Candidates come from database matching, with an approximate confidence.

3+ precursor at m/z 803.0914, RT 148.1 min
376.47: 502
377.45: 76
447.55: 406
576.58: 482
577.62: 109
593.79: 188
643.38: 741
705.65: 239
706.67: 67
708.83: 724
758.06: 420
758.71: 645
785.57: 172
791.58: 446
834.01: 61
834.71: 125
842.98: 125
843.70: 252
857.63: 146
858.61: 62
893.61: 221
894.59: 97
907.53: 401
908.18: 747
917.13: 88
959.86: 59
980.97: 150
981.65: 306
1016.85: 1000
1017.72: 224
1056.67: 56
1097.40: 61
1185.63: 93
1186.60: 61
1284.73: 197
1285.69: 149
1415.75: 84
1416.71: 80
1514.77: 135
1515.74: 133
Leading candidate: (tmt)-NWLGNEIEVMVSTEEAK(tmt)
Match confidence: 0.99
Runners-up: none found
Mods: a TMT 6/10/11-plex tag on the N-terminus and a TMT 6/10/11-plex tag on K17
Calculated monoisotopic mass: 2406.2507 Da
Precursor mass error: +0.7 ppm
Intensity explained: 60%
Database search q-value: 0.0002
Neutral mass: 2406.252 Da
Residues the ladder does not order: N1-I7, S12-T13
Matched peaks:
* 376.47 = y1
* 377.45 = y1 isotope
* 447.55 = y2
* 576.58 = y3
* 577.62 = y3 isotope
* 593.79 = b8^2+
* 705.65 = y4
* 706.67 = y4 isotope
* 708.83 = b10^2+
* 758.06 = b11^2+
* 842.98 = b13-H2O^2+
* 893.61 = y6
* 894.59 = y6 isotope
* 907.53 = b14-H2O^2+
* 980.97 = b15^2+
* 1016.85 = b16^2+
* 1056.67 = b7
* 1185.63 = b8
* 1186.60 = b8 isotope
* 1284.73 = b9
* 1285.69 = b9 isotope
* 1415.75 = b10
* 1416.71 = b10 isotope
* 1514.77 = b11
* 1515.74 = b11 isotope

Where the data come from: Sample from Homo sapiens. Protease used: trypsin. Instrument: Orbitrap Fusion Lumos, CID. MS2 resolution: low (0.5 m/z tolerance).